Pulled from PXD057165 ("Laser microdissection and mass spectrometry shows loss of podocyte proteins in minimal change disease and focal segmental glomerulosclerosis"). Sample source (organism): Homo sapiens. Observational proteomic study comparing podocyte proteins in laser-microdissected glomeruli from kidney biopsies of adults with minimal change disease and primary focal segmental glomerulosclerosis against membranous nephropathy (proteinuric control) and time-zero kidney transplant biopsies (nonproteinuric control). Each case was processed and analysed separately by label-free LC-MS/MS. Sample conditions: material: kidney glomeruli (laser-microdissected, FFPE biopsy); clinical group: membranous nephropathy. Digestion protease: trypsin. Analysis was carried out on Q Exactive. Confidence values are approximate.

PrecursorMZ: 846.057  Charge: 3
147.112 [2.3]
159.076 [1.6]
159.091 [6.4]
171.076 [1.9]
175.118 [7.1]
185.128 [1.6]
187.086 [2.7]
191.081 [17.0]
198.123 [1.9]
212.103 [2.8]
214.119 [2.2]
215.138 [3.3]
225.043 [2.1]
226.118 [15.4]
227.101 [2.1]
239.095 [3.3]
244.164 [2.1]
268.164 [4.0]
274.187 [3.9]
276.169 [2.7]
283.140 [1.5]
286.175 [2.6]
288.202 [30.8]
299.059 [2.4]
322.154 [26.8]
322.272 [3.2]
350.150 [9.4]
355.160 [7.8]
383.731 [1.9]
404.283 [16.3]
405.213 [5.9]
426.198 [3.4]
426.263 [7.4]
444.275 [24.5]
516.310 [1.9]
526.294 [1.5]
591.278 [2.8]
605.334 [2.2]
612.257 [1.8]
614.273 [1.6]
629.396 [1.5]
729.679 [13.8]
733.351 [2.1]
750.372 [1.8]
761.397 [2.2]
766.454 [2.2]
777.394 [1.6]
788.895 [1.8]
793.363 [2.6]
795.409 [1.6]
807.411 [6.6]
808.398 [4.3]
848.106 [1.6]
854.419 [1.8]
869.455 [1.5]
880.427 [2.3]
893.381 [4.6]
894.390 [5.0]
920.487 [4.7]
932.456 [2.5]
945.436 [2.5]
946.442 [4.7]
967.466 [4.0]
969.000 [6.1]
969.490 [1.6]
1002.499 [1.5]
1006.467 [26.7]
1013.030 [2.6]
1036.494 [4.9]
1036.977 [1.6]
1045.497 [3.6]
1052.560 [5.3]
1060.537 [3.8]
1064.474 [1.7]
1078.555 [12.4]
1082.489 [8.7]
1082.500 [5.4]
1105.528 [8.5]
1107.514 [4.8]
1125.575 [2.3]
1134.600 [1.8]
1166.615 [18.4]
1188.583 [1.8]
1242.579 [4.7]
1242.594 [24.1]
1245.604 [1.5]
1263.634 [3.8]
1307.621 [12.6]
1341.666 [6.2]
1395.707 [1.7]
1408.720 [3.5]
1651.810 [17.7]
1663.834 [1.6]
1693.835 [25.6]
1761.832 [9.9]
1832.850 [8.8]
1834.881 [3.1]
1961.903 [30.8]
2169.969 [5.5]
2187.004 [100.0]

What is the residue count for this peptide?
21 residues long.

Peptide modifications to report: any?
Yes, modified as follows: carbamidomethylation on C15.

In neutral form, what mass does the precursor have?
Subtract 1.00728 from the m/z and multiply the result by 3: 2535.149 Da.

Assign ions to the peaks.
159.091: immonium W
175.118: y1
198.123: int PQ-28
226.118: int PQ
288.202: y2
322.154: a2
350.150: b2
355.160: int PQE
426.198: int PQEA
729.679: y19^3+
733.351: y6
893.381: y7
894.390: y7 iso1
1006.467: y8
1036.494: y18-18^2+
1036.977: y18-17^2+
1045.497: y18^2+
1105.528: y9
1242.594: y10
1341.666: y11
1761.832: y15
1832.850: y16
1961.903: y17
2169.969: y19-17
2187.004: y19

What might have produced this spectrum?
YWPQEAGEYAVHVLC(cam)NSEDIR
Estimated confidence: very strong